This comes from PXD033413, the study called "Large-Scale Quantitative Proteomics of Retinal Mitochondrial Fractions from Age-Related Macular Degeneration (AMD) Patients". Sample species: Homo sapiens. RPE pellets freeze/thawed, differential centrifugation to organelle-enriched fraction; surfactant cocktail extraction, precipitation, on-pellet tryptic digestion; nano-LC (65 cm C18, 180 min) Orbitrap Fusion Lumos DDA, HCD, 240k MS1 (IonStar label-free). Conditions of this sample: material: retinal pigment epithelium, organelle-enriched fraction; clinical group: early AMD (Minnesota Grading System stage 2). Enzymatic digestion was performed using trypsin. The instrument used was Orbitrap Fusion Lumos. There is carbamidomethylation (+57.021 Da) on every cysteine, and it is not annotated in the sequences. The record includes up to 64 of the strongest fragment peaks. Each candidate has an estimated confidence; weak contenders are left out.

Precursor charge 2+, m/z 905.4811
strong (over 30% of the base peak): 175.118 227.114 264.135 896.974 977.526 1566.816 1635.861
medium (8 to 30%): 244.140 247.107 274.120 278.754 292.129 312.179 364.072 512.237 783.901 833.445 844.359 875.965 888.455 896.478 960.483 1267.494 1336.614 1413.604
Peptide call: SRPLANGHPILNNNHR, probable
Modified residues: none
Formula: C76H124N30O22
Intensity explained: 62%
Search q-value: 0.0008
Protein: Ceramide synthase 2 (CERS2, Q96G23)
Species: Homo sapiens
Measured neutral mass: 1808.948 Da
Residues the ladder does not order: S1-R2, P3-H8, P9-N14
Identified fragments: 175.12 = y(1), 227.11 = b(2)-NH3, 244.14 = b(2), 312.18 = y(2), 783.90 = y(14) 2+, 833.45 = b(8), 896.48 = parent-H2O 2+, 896.97 = parent-NH3 2+, 960.48 = y(8)-NH3, 977.53 = y(8), 1566.82 = y(14), 1635.86 = b(15)